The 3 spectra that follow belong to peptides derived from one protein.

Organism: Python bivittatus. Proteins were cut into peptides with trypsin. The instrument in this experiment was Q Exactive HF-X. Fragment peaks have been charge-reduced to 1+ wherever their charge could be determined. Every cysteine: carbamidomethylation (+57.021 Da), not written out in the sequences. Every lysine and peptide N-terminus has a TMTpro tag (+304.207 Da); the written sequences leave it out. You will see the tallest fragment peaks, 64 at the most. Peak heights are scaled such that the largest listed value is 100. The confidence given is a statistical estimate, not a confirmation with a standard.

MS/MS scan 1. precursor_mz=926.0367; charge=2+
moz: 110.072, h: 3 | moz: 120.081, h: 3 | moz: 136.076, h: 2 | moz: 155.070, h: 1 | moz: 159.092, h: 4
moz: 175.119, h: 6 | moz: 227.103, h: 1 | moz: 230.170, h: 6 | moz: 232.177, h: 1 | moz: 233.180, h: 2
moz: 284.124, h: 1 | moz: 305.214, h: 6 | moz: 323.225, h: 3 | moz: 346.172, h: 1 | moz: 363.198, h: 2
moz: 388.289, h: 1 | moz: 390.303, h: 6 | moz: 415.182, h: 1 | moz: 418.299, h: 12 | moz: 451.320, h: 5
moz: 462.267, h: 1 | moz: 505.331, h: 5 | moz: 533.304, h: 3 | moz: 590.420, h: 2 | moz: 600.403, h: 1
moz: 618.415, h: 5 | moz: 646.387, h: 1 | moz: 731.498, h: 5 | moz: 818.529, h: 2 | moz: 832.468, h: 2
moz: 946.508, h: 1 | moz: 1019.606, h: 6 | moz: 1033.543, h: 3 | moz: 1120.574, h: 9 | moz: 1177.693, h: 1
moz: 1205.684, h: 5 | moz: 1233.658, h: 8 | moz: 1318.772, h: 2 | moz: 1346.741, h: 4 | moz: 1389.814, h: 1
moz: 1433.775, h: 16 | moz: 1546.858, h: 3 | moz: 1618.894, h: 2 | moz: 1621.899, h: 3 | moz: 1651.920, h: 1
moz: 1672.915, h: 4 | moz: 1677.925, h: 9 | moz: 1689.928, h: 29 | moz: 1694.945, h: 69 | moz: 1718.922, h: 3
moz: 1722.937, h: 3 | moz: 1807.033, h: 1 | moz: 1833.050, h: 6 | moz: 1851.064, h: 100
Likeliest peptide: LSLLSSNWIAVTSR
Conf.: 99%
Fragment ions:
- immonium W, 159.092
- y_1+, 175.119
- cleaved tag, 305.214
- y_3-NH3+, 346.172
- y_3+, 363.198
- a_1+, 390.303
- b_1+, 418.299
- y_4+, 462.267
- b_2+, 505.331
- y_5+, 533.304
- a_3+, 590.420
- b_3-H2O+, 600.403
- b_3+, 618.415
- y_6+, 646.387
- b_4+, 731.498
- b_5+, 818.529
- y_7+, 832.468
- y_8+, 946.508
- b_7+, 1019.606
- y_9+, 1033.543
- y_10+, 1120.574
- a_8+, 1177.693
- b_8+, 1205.684
- y_11+, 1233.658
- b_9+, 1318.772
- y_12+, 1346.741
- b_10+, 1389.814
- y_13+, 1433.775
- prec+, 1851.064

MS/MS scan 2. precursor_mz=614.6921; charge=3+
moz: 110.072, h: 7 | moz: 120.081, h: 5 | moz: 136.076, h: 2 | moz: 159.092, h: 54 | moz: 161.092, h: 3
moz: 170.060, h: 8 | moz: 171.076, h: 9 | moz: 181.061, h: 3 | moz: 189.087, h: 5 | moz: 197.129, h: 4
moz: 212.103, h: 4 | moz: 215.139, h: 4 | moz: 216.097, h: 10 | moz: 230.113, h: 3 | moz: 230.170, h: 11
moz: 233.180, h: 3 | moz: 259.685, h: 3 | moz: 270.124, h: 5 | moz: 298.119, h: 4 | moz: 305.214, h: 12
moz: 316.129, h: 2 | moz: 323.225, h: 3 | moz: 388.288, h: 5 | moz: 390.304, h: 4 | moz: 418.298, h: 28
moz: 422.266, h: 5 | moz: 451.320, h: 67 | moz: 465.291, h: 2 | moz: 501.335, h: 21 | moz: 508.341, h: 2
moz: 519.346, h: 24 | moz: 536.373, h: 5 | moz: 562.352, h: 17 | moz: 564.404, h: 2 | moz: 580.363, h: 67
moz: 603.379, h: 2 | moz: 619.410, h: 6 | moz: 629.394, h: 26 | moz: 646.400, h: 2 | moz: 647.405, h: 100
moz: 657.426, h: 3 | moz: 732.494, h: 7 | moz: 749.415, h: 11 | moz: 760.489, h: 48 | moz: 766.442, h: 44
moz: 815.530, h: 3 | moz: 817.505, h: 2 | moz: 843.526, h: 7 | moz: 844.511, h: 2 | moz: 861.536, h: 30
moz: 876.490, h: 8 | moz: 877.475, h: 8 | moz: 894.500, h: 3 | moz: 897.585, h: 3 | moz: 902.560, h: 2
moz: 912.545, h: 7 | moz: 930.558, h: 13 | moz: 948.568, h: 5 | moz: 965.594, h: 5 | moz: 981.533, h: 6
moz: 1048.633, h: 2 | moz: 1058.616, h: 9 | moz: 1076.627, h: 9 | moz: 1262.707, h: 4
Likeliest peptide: LTQLTSQWEK
Conf.: 99%
Fragment ions:
- immonium W, 159.092
- int(TS-CO), 161.092
- int(TS-H2O), 171.076
- int(TS), 189.087
- int(LT-H2O), 197.129
- int(TQ-H2O), 212.103
- int(LT), 215.139
- int(SQ), 216.097
- int(TQ), 230.113
- int(WE-H2O), 298.119
- cleaved tag, 305.214
- int(WE), 316.129
- a_1+, 390.304
- b_1+, 418.298
- y_1+, 451.320
- b_2-H2O+, 501.335
- b_2+, 519.346
- y_2-H2O+, 562.352
- y_2+, 580.363
- a_3+, 619.410
- b_3-H2O+, 629.394
- b_3+, 647.405
- a_4+, 732.494
- y_3-NH3+, 749.415
- b_4+, 760.489
- y_3+, 766.442
- b_5-H2O+, 843.526
- b_5-NH3+, 844.511
- b_5+, 861.536
- y_4-H2O+, 876.490
- y_4-NH3+, 877.475
- y_4+, 894.500
- b_6-H2O+, 930.558
- b_6+, 948.568
- y_5+, 981.533
- a_7+, 1048.633
- b_7-H2O+, 1058.616
- b_7+, 1076.627
- b_8+, 1262.707

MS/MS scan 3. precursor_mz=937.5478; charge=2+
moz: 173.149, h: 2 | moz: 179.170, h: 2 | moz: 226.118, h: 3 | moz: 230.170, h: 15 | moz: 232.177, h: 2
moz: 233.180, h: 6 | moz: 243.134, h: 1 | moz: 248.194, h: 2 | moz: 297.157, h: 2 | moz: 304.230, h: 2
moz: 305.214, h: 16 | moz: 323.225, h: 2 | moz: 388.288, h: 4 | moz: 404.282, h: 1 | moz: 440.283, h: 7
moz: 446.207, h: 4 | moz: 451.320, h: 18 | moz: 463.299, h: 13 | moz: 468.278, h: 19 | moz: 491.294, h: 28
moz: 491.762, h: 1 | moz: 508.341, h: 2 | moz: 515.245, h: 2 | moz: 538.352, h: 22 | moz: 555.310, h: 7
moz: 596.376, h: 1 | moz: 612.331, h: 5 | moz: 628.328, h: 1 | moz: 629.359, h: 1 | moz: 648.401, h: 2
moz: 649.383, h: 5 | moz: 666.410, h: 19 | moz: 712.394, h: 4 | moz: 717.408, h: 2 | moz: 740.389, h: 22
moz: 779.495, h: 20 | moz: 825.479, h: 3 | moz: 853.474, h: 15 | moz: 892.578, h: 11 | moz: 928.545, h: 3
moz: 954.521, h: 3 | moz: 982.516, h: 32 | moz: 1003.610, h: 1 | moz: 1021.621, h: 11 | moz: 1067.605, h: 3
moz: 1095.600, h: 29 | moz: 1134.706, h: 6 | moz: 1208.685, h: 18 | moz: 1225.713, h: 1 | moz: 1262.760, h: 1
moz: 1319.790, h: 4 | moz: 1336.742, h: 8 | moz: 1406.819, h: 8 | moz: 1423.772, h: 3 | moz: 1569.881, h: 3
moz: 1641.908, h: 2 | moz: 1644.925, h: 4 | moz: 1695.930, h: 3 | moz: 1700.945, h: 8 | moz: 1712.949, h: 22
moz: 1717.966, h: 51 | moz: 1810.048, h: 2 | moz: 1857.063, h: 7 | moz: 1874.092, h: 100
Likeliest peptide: YSGQIEIIQSK
Conf.: 99%
Fragment ions:
- int(IE), 243.134
- cleaved tag, 305.214
- a_1+, 440.283
- y_1+, 451.320
- b_1+, 468.278
- y_2+, 538.352
- b_2+, 555.310
- b_3+, 612.331
- y_3-H2O+, 648.401
- y_3-NH3+, 649.383
- y_3+, 666.410
- a_4+, 712.394
- b_4+, 740.389
- y_4+, 779.495
- a_5+, 825.479
- b_5+, 853.474
- y_5+, 892.578
- prec-H2O++, 928.545
- a_6+, 954.521
- b_6+, 982.516
- y_6-H2O+, 1003.610
- y_6+, 1021.621
- a_7+, 1067.605
- b_7+, 1095.600
- y_7+, 1134.706
- b_8+, 1208.685
- y_8+, 1262.760
- y_9+, 1319.790
- b_9+, 1336.742
- y_10+, 1406.819
- b_10+, 1423.772
- prec+, 1874.092

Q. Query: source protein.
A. Dystrophin-like (LOC103062955, A0A9F5MVI1).